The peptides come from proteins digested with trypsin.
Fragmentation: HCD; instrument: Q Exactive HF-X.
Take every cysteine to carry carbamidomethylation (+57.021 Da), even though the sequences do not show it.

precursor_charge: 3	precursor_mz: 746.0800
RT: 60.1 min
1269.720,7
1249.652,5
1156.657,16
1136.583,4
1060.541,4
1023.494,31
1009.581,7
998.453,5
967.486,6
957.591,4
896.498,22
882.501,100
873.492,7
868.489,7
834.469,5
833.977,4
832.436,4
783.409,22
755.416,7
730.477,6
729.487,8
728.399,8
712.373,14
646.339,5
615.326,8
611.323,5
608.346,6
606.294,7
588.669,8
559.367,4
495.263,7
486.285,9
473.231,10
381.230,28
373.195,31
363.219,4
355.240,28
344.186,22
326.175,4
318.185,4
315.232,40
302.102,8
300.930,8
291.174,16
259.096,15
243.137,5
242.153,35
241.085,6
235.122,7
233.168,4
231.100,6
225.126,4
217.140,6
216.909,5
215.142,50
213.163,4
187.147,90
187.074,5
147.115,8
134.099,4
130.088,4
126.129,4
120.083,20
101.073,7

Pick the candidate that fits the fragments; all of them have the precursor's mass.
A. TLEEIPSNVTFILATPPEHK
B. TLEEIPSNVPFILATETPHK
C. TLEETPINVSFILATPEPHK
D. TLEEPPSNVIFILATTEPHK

D fits best. Compare the matched b and y ions: 5 for A, 12 for B, 6 for C and 14 for D.

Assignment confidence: very strong, 99%
Annotation: 147.115 is y1 | 381.230 is y3 | 611.323 is y5 | 712.373 is y6 | 783.409 is y7 | 896.498 is y8 | 1009.581 is y9 | 1156.657 is y10 | 833.977 is y15^2 | 882.501 is y16^2 | 215.142 is b2 | 344.186 is b3 | 473.231 is b4 | 967.486 is b9 | 130.088 is y1-17 | 363.219 is y3-18 | 873.492 is y16-18^2 | 326.175 is b3-18 | 187.147 is a2 | 213.163 is int. VI | 225.126 is int. LE-18 | 231.100 is int. TE | 235.122 is int. PH | 241.085 is int. EE-18 | 243.137 is int. LE | 259.096 is int. EE | 495.263 is int. PPSNV | 608.346 is int. PPSNVI | 120.083 is imm. F